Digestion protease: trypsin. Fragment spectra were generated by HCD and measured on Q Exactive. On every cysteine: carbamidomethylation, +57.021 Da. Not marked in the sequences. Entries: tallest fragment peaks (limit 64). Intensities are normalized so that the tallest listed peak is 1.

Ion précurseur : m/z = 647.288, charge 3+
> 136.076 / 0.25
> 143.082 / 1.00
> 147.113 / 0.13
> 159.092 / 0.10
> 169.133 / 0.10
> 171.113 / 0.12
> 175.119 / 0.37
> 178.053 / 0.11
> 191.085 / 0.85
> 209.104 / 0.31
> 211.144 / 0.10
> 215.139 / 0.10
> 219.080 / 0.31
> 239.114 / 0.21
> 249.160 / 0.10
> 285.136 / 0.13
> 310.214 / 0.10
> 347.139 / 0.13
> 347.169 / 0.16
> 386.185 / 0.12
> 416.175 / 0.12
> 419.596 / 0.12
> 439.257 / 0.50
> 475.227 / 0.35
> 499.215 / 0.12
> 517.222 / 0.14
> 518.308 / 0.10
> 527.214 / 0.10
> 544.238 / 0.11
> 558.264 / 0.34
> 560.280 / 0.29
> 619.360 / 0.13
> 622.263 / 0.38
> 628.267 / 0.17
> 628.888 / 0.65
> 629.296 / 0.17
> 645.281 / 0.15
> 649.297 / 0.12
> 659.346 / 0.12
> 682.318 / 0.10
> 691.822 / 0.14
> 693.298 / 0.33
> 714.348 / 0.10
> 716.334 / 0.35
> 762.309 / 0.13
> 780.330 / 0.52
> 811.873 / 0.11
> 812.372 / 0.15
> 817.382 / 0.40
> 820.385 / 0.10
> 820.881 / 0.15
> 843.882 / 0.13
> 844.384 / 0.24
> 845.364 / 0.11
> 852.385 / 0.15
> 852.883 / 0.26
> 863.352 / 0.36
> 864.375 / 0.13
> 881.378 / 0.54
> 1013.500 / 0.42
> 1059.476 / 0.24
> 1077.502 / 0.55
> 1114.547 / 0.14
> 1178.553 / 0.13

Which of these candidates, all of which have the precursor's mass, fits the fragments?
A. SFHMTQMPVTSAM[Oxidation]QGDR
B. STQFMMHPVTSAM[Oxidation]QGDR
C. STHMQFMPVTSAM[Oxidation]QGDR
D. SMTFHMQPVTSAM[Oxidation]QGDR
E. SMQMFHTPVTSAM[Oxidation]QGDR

Answer: E
Per candidate, the matched b and y ions number 10 for A, 11 for B, 10 for C, 11 for D and 14 for E.

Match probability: 0.99
Fragment matches: y1+ (175.119); y3+ (347.169); y4+ (475.227); y5+ (622.263); y6+ (693.298); y7+ (780.330); y8+ (881.378); y10+ (1077.502); y11+ (1178.553); b2+ (219.080); b3+ (347.139); b6+ (762.309); b7+ (863.352); b9+ (1059.476); y5-CH4SO+ (558.264); y7-CH4SO+ (716.334); y8-CH4SO+ (817.382); y10-CH4SO+ (1013.500); y11-CH4SO+ (1114.547); y12-H2O++ (649.297); y15-H2O++ (852.385); y15-NH3++ (852.883); a2+ (191.085); internal FHT (386.185); internal MFH (416.175); internal MFHT (517.222); internal QMFH (544.238)